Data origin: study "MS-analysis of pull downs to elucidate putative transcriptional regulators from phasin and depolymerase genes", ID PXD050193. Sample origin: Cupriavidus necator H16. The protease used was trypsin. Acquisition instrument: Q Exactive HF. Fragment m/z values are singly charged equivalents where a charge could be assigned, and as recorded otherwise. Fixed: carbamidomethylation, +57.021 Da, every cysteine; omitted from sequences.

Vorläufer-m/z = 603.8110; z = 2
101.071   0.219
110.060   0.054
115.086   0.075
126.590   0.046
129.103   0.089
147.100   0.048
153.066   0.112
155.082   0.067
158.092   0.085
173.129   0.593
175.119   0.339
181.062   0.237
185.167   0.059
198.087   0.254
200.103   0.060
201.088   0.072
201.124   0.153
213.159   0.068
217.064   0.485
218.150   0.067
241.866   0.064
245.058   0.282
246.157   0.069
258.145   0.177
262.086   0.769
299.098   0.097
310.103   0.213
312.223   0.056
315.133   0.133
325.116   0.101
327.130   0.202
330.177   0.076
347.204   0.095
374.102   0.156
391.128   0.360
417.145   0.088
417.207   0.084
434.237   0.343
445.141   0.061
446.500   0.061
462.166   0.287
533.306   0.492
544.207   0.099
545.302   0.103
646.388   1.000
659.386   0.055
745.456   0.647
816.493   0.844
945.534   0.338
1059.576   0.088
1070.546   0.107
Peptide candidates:
* M[Oxidation]NEAVIVSTAR (very high, 99%)
Matched intensity: 67% | Bond coverage: 10 of 10 | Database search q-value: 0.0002 | Protein: Acetyl-CoA C-acyltransferase (H16_A1528, Q0KBG1) | Protein positions: 1-11 | Precursor neutral mass: 1205.607 Da
Fragment annotation: [(158.092, "y1-NH3"), (175.119, "y1"), (185.167, "int(VI-CO)"), (198.087, "b2-CH4SO"), (201.088, "int(EA)"), (213.159, "int(VI)"), (245.058, "b2-NH3"), (246.157, "y2"), (262.086, "b2"), (327.130, "b3-CH4SO"), (330.177, "y3-NH3"), (347.204, "y3"), (374.102, "b3-NH3"), (391.128, "b3"), (417.207, "y4-NH3"), (434.237, "y4"), (445.141, "b4-NH3"), (462.166, "b4"), (533.306, "y5"), (544.207, "b5-NH3"), (646.388, "y6"), (745.456, "y7"), (816.493, "y8"), (945.534, "y9"), (1059.576, "y10")]